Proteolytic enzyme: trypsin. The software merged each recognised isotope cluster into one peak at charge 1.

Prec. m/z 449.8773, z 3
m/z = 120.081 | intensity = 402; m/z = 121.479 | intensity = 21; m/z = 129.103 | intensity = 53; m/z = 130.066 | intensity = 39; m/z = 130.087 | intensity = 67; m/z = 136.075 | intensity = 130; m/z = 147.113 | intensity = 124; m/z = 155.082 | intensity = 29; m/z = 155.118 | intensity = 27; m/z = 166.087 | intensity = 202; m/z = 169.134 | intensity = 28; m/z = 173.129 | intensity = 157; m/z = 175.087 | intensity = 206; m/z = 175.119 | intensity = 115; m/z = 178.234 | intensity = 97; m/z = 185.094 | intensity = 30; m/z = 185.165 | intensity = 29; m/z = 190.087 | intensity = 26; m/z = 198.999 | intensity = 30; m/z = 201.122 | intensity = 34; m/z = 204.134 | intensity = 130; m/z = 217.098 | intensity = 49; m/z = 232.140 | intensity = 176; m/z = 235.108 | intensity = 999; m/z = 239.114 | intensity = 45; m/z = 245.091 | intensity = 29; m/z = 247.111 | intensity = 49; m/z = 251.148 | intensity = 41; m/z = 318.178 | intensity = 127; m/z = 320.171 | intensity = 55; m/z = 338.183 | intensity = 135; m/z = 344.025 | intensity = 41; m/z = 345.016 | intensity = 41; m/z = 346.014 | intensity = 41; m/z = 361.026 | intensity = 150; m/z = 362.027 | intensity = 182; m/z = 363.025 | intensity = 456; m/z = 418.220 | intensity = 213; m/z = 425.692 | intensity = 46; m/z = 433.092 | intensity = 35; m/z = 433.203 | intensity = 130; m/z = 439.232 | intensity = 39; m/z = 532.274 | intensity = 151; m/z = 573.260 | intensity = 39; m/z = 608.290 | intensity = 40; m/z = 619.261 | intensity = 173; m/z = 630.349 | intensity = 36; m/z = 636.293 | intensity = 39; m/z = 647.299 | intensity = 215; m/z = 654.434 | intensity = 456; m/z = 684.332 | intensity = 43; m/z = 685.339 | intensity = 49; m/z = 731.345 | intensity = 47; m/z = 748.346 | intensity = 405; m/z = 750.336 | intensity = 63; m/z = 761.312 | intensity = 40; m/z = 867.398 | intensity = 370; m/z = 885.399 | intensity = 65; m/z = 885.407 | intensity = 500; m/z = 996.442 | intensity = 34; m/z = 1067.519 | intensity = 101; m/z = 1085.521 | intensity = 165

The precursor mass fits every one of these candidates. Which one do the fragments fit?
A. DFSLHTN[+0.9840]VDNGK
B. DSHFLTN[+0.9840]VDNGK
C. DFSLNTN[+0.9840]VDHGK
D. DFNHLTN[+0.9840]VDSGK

Candidate A, DFSLHTN[+0.9840]VDNGK. b and y ions with a match: 9 for A, 7 for B, 4 for C and 3 for D.

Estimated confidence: firm
Peak annotations:
147.113	y1
204.134	y2
318.178	y3
433.203	y4
532.274	y5
647.299	y6
748.346	y7
885.407	y8
1085.521	y10
129.103	y1-H2O
130.087	y1-NH3
867.398	y8-H2O
1067.519	y10-H2O
608.290	y11-NH3++
245.091	b2-H2O
235.108	a2
173.129	internal SL-CO
201.122	internal SL
239.114	internal HT
251.148	internal LH
320.171	internal SLH-H2O
338.183	internal SLH
439.232	internal SLHT
120.081	F immonium